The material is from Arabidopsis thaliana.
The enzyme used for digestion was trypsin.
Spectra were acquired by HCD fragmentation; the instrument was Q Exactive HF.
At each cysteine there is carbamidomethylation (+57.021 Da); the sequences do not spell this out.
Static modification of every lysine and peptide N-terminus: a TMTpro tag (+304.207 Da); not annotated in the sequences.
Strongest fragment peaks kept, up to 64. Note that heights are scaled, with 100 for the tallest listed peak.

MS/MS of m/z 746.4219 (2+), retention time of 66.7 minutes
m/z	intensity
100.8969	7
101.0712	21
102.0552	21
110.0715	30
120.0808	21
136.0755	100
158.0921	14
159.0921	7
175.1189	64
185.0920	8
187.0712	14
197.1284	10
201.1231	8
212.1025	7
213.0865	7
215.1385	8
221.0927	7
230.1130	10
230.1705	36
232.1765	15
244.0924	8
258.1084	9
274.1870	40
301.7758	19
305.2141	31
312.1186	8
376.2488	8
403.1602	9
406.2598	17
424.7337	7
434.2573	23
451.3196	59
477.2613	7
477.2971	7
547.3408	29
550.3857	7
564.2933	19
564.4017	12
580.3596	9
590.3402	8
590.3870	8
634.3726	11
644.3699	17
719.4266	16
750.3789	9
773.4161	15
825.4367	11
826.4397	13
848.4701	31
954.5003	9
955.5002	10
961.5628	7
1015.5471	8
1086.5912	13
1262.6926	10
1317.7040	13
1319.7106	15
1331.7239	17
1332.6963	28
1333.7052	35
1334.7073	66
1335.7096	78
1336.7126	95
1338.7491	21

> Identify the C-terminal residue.
R, that is, arginine.

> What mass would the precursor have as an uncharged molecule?
Computed: 1490.829 Da. Method: (m/z − 1.00728) × 2.

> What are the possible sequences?
TALEELQEVR, very high, 99%

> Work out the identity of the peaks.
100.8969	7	?
101.0712	21	Q immonium
102.0552	21	E immonium
110.0715	30	?
120.0808	21	?
136.0755	100	?
158.0921	14	y1-17
159.0921	7	?
175.1189	64	y1
185.0920	8	?
187.0712	14	?
197.1284	10	?
201.1231	8	?
212.1025	7	?
213.0865	7	?
215.1385	8	?
221.0927	7	?
230.1130	10	?
230.1705	36	?
232.1765	15	?
244.0924	8	?
258.1084	9	?
274.1870	40	y2
301.7758	19	?
305.2141	31	intact tag
312.1186	8	?
376.2488	8	?
403.1602	9	?
406.2598	17	b1
424.7337	7	?
434.2573	23	?
451.3196	59	?
477.2613	7	?
477.2971	7	b2
547.3408	29	?
550.3857	7	?
564.2933	19	?
564.4017	12	?
580.3596	9	?
590.3402	8	?
590.3870	8	b3
634.3726	11	?
644.3699	17	y5
719.4266	16	b4
750.3789	9	?
773.4161	15	y6
825.4367	11	?
826.4397	13	?
848.4701	31	b5
954.5003	9	?
955.5002	10	?
961.5628	7	b6
1015.5471	8	y8
1086.5912	13	y9
1262.6926	10	?
1317.7040	13	b9
1319.7106	15	?
1331.7239	17	?
1332.6963	28	?
1333.7052	35	?
1334.7073	66	?
1335.7096	78	?
1336.7126	95	?
1338.7491	21	?

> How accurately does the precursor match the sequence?
Against the calculated m/z of 746.4205, the error is +1.8 ppm.